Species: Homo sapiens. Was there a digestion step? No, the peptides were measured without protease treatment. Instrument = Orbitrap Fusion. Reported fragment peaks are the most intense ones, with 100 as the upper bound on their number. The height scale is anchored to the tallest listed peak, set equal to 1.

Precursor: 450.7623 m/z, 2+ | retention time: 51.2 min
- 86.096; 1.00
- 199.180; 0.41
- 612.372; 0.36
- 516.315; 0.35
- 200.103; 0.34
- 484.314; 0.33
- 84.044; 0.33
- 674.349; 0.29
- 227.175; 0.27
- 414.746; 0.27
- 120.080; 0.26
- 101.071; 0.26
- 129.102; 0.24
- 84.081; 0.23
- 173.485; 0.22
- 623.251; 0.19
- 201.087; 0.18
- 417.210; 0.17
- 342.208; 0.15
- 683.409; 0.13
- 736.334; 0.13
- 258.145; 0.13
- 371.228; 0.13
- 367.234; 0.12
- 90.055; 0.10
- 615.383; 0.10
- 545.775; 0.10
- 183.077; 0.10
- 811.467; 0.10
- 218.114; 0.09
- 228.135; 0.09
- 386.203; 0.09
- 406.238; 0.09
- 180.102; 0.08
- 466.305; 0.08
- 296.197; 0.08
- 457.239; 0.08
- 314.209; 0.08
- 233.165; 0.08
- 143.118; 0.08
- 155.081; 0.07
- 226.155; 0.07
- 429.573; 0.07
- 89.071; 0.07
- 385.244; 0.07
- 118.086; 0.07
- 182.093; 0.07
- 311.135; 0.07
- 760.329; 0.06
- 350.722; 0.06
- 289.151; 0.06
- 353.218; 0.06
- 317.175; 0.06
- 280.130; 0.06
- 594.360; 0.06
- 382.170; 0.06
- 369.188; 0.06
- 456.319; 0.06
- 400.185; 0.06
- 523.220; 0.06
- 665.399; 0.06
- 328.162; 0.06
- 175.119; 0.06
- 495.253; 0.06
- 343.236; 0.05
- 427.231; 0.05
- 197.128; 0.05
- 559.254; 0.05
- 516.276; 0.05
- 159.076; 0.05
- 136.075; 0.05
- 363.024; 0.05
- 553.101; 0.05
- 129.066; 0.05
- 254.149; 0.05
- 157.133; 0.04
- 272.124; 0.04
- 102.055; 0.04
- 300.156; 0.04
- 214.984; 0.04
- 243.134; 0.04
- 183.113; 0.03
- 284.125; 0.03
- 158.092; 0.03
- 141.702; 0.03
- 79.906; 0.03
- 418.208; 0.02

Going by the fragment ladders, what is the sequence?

The precursor at m/z 450.7623 with charge 2+ has a neutral mass of 899.510 Da.

y series, read from the C-terminus, starting from water plus a proton (19.018):
y1 90.055: +71.037 = A
y2 218.114: +128.059 = Q
y3 289.151: +71.037 = A
y4 417.210: +128.059 = Q
y5 516.276: +99.066 = V
y7 674.349: +158.073 = possibly A + S, or G + T
From the end of the y ladder to the whole peptide (MH+): 226.17 = possibly L/I + L/I

The b series goes from the N-terminus, and its starting value is a proton (1.007):
b2 227.175: +226.168 = possibly L/I + L/I
b3 314.209: +87.034 = S
b4 385.244: +71.035 = A
b5 484.314: +99.070 = V
b6 612.372: +128.058 = Q
b7 683.409: +71.037 = A
b8 811.467: +128.058 = Q
From the end of the b ladder to the whole peptide (MH+, less water): 71.04 = A

These steps get as far as <226.168>SAVQAQA, leaving the gaps open.

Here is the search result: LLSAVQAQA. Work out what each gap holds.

Gap 226.168 -> LL (226.168)
The peptide's calculated mass is 899.508 Da.

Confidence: very high
Peaks accounted for:
mz,ion
84.044,imm Q-NH3
86.096,imm L/I
90.055,y1
101.071,imm Q
159.076,int SA
199.180,a2
200.103,y2-H2O
201.087,y2-NH3
218.114,y2
227.175,b2
228.135,int VQ
258.145,int SAV
272.124,y3-NH3
289.151,y3
296.197,b3-H2O
314.209,b3
328.162,int QAQ
367.234,b4-H2O
371.228,int LSAV
385.244,b4
386.203,int SAVQ
400.185,y4-NH3
417.210,y4
427.231,int VQAQ
456.319,a5
466.305,b5-H2O
484.314,b5
516.276,y5
594.360,b6-H2O
612.372,b6
665.399,b7-H2O
674.349,y7
683.409,b7
811.467,b8